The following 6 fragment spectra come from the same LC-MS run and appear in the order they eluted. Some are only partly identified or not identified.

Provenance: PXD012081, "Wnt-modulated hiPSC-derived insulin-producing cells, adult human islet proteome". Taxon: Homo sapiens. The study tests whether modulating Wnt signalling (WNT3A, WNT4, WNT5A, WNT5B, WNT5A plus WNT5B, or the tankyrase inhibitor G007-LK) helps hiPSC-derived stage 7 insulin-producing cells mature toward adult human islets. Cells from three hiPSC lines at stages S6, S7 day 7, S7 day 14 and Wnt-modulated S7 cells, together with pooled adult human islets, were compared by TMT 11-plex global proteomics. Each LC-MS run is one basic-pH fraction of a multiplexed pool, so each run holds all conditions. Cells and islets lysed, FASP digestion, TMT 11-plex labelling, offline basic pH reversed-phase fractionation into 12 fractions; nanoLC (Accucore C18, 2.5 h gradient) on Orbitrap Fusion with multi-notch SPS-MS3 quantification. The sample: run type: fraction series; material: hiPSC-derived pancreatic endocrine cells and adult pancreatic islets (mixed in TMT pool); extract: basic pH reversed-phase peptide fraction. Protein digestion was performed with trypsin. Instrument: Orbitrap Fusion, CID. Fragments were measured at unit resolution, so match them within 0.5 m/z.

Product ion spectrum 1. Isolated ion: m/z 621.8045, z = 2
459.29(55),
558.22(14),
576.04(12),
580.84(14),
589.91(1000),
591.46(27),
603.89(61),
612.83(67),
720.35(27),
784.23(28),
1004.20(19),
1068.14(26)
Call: unidentified

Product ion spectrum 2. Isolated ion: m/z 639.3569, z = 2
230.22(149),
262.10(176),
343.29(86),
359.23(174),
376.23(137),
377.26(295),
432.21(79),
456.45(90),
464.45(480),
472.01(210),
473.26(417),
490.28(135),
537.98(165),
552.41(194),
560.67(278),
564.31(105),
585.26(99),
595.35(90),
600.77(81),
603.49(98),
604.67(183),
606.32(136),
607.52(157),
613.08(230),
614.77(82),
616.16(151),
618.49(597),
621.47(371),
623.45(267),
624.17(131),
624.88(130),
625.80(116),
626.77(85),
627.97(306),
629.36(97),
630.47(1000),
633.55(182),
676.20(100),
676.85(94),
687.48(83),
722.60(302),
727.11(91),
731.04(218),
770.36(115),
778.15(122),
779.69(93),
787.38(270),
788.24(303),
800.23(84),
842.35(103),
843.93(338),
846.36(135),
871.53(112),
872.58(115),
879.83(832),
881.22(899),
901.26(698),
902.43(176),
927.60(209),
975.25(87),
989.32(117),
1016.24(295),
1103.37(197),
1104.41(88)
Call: (tmt)-FLQDLEQR, 0.65
Assignments:
mz,ion
432.21,y3 +EQR
788.24,y6 +QDL
901.26,y7 +L
377.26,b1 +(tmt)-F
490.28,b2 +L
618.49,b3 +Q
846.36,b5 +DL
975.25,b6 +E
1103.37,b7 +Q
630.47,precursor-H2O++
902.43,y7 M+1
1104.41,b7 M+1

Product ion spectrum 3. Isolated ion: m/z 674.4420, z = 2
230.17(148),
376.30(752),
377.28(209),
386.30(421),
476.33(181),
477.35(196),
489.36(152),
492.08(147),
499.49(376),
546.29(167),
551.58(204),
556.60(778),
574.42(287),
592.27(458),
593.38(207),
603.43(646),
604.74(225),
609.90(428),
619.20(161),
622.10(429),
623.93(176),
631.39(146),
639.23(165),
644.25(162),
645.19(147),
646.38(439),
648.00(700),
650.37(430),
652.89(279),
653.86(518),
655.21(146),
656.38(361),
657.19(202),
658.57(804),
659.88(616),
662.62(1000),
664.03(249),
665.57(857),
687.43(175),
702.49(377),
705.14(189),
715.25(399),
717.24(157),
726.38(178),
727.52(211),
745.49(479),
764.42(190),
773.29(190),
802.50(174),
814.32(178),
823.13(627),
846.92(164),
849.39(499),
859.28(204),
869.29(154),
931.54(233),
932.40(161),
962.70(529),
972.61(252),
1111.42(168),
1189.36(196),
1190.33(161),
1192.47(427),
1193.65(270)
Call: unknown

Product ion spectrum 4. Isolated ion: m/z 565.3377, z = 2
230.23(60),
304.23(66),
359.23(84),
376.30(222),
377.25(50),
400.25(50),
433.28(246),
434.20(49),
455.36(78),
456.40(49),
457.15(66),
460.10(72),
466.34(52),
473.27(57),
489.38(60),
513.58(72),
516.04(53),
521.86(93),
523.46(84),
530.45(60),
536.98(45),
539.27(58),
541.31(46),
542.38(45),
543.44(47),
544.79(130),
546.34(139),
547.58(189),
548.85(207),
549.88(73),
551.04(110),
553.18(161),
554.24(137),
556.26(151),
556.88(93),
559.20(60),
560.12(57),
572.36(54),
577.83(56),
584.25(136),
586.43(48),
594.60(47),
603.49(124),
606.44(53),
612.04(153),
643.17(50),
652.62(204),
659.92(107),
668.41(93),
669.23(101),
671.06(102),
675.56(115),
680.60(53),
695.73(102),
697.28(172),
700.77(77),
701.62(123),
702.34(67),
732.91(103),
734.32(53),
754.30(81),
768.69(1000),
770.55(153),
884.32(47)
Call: no confident match

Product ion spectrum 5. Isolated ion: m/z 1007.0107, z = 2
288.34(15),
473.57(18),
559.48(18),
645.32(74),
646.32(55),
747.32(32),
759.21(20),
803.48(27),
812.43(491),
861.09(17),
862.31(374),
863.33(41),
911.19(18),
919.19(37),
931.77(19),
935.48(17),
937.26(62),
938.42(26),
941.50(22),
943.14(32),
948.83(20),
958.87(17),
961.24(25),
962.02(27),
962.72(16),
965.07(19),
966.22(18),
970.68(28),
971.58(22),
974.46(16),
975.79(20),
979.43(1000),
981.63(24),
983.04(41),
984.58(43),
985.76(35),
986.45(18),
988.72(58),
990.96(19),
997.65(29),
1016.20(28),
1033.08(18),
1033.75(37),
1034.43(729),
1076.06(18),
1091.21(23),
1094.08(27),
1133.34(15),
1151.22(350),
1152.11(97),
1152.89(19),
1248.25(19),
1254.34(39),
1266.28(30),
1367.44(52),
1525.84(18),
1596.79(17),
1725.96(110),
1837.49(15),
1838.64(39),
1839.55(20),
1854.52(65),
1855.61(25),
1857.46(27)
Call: no confident match

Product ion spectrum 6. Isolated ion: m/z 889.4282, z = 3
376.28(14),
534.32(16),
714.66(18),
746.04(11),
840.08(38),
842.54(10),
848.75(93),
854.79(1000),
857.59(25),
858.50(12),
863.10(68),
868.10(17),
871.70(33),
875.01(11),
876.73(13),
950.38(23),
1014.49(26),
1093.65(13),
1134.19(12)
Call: unknown